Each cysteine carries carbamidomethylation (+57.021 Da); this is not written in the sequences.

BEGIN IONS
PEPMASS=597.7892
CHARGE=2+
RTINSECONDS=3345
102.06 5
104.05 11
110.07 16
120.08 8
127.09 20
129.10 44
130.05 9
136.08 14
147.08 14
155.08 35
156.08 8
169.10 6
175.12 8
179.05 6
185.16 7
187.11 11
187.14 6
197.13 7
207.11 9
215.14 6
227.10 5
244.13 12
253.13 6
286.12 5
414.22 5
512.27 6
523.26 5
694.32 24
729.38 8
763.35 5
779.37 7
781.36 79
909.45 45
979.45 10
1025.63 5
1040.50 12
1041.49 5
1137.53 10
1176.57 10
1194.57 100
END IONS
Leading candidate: GPMKSGNFGGSR (99%)
Elemental formula: C49H79N17O16S
Monoisotopic mass: 1193.5611 Da
Bonds covered: 7 of 11
Measured neutral mass: 1193.564 Da
Residues whose order the peaks leave open: G6-N7, F8-S11
Fragment assignments: 104.05 imm M, 120.08 imm F, 127.09 a2, 155.08 b2, 175.12 y1, 286.12 b3, 414.22 b4, 523.26 y5, 694.32 y7, 763.35 y8-H2O, 781.36 y8, 909.45 y9, 1040.50 y10, 1137.53 y11, 1194.57 precursor

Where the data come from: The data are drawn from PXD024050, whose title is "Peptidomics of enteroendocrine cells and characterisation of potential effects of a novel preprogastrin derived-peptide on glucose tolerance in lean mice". Sample from Mus musculus. Digestion enzyme: none used. Spectrometer: Q Exactive.